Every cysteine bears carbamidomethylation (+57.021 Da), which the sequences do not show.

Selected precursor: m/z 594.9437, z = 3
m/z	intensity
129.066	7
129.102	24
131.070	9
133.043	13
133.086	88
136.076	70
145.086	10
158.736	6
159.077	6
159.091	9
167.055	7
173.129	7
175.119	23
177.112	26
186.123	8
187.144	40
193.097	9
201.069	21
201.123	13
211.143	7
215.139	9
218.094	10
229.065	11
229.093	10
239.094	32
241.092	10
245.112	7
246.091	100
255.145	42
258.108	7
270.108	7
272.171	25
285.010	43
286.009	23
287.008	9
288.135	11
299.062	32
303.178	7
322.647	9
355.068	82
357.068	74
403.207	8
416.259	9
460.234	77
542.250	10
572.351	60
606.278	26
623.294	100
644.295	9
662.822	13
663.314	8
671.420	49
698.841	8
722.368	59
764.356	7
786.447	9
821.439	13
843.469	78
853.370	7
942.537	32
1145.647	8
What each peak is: {"623.294": "y5+", "460.234": "y4+", "136.076": "immonium Y", "722.368": "y6+", "255.145": "y2-NH3+", "187.144": "a2+", "606.278": "y5-NH3+", "272.171": "y2+", "175.119": "y1+", "133.043": "immonium C(cam)", "821.439": "y7+", "215.139": "b2+", "644.295": "b6+", "403.207": "y3+"}
Proposed sequence: TLGQDEASCVVYGMPR
Assignment confidence: 0.99
Modifications: only the fixed ones
Calculated mass: 1781.8077 Da
Mass error: +0.9 ppm
Intensity explained: 33%
Bonds covered: 9 of 15
Organism: Caulobacter vibrioides

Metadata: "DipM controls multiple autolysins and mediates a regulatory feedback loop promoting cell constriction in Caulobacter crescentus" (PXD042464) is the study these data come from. The material is from Caulobacter vibrioides. Experimental condition: strain: NA1000 derivative; material: cells; extract: anti-FLAG co-immunoprecipitation after formaldehyde crosslinking. Proteins were subjected to digestion with trypsin. Data were collected with HCD fragmentation on Q Exactive Plus.